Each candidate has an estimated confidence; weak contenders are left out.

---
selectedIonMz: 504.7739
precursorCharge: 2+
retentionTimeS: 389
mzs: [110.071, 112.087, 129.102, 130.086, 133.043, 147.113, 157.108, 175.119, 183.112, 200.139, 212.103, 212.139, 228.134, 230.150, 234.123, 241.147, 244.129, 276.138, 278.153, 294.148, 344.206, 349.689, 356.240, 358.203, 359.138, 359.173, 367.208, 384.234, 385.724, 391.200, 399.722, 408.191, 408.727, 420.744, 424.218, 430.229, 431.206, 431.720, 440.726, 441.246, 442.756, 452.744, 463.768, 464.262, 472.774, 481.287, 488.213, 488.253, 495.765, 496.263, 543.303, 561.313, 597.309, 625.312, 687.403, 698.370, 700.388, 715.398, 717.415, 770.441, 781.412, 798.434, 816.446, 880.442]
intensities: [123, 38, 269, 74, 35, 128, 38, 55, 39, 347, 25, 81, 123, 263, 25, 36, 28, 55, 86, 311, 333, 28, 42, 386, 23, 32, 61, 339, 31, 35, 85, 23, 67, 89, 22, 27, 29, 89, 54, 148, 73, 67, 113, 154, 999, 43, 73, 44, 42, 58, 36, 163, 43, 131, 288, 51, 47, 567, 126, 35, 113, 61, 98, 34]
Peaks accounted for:
472.774,p-CH4SO^2
715.398,b6
358.203,b6^2
200.139,a2
384.234,b3
294.148,y2
687.403,a6
129.102,y1-H2O
230.150,y2-CH4SO
561.313,b5-NH3
464.262,b4-NH3
625.312,y5
147.113,y1
717.415,y6-CH4SO
110.071,imm(H)
228.134,b2
781.412,y6
431.720,b7^2
130.086,y1-NH3
367.208,b3-NH3
798.434,b7-CH4SO
496.263,p-NH3^2
276.138,y2-H2O
698.370,b6-NH3
481.287,b4
495.765,p-H2O^2
356.240,a3
112.087,imm(R-NH3)
241.147,b4^2
431.206,y3
349.689,b6-NH3^2
Matches:
1) NIRPPHM[Oxidation]K 99%
Modified residues: oxidation on M7
Elemental formula: C43H73N15O11S
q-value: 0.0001
Protein's organism: Homo sapiens
Precursor neutral mass: 1007.533 Da
Order taken from the database: N1-I2

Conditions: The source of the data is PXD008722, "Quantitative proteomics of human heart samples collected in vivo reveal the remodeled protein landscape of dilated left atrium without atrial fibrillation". Sample: Homo sapiens. Conditions of this sample: material: right atrium biopsy; clinical group: mitral valve regurgitation; fraction: 12. Protease: trypsin. The spectra come from Q Exactive, and fragmentation was by HCD.